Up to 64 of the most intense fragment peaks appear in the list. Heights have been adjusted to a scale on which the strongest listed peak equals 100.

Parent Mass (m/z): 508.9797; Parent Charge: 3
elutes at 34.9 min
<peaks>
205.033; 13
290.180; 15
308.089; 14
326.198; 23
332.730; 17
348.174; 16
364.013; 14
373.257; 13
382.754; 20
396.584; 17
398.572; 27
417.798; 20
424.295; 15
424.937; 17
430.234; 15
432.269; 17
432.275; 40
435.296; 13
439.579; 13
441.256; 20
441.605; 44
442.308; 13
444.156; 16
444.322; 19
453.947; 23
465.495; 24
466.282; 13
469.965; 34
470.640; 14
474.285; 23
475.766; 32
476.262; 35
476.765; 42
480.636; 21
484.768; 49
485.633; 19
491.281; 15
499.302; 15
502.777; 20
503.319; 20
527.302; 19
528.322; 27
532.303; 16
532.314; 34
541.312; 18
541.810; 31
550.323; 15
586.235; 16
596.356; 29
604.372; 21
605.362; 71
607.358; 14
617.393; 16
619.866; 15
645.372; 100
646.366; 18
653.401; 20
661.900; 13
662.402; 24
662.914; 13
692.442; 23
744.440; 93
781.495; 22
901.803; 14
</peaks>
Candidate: RVLFEVHSLKLLA
Confidence: secure
Modified residues: none
Molecular formula: C72H121N19O17
Calculated mass: 1523.9188 Da
Share of listed intensity explained: 40%
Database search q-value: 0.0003
Precursor neutral mass: 1523.917 Da
Residues the ladder does not order: R1-E5, L12-A13
Ion assignments:
- y8-NH3++, 432.269
- b7++, 441.256
- y4+, 444.322
- internal HSLK, 466.282
- b8-H2O++, 475.766
- b8-NH3++, 476.262
- b8-NH3++ isotope, 476.765
- b8++, 484.768
- b4-NH3+, 499.302
- b9-H2O++, 532.303
- b9++, 541.312
- b10-H2O++, 596.356
- b10++, 605.362
- b5+, 645.372
- b11++, 661.900
- b6+, 744.440
- y7+, 781.495

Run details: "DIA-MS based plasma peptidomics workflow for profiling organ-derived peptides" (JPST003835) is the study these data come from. Sample organism: Mus musculus. Recorded for this sample: material: hippocampus; extract: endogenous peptide extract. No protease was added before measurement. Measurements were performed with timsTOF HT as the instrument.